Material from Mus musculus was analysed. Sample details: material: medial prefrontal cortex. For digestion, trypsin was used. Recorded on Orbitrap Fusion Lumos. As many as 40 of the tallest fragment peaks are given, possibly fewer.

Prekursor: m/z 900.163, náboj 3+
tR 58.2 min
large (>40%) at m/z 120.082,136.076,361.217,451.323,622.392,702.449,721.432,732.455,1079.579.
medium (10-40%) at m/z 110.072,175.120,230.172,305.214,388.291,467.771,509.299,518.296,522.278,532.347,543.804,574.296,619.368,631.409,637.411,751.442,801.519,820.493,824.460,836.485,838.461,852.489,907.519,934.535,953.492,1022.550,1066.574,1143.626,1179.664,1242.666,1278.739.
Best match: [+304.2071]-FGIVDADGYLSLYQTNWK[+304.2071]
Match probability: 0.90
Chemical formula: C114[13C]14H190N24[15N]4O35
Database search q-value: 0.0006
Source protein: DmX-like protein 1 (Dmxl1, Q6PNC0)
Residues: 2788-2805
Precursor neutral mass: 2697.467 Da
Matched peaks:
136.076 Y immonium
451.323 y1
1079.579 b8
622.392 b3
120.082 F immonium
836.485 b5
637.411 y2
852.489 y4
907.519 b6
509.299 b2
305.214 cleaved tag
751.442 y3
1022.550 b7
1143.626 y6